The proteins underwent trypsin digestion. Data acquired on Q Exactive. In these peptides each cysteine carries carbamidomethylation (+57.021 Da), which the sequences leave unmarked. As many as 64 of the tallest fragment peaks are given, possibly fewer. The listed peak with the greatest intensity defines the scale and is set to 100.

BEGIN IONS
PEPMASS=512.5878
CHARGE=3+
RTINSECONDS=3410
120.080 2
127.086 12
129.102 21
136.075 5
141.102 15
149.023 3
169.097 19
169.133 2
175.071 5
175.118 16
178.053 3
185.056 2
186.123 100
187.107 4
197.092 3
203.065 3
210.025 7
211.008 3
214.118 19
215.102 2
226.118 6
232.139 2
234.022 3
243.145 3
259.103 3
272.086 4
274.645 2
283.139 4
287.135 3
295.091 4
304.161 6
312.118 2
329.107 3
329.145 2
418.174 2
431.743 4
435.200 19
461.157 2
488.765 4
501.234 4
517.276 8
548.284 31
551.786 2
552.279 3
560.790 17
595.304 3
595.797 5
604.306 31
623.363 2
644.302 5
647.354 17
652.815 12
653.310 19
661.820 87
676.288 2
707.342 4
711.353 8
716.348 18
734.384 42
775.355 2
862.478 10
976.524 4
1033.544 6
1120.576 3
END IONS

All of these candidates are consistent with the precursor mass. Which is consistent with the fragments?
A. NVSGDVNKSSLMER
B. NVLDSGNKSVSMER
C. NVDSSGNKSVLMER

Option C, NVDSSGNKSVLMER.

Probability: 99%
Ion assignments:
169.10,int. SV-H2O
175.07,int. SS
175.12,y(1)
185.06,int. DS-H2O
186.12,a(2)
187.11,int. SV
197.09,b(2)-NH3
203.07,int. DS
214.12,b(2)
215.10,int. VD
243.15,int. NK
259.10,int. SGN
274.65,y(4) 2+
287.14,y(2)-NH3
304.16,y(2)
312.12,b(3)-NH3
329.15,b(3)
418.17,y(3)-NH3
431.74,y(7) 2+
435.20,y(3)
488.77,y(8) 2+
517.28,y(9) 2+
548.28,y(4)
551.79,y(10)-H2O 2+
552.28,y(10)-NH3 2+
560.79,y(10) 2+
595.30,y(11)-H2O 2+
595.80,y(11)-NH3 2+
604.31,y(11) 2+
647.35,y(5)
652.82,y(12)-H2O 2+
653.31,y(12)-NH3 2+
661.82,y(12) 2+
711.35,y(13) 2+
734.38,y(6)
862.48,y(7)
976.52,y(8)
1033.54,y(9)
1120.58,y(10)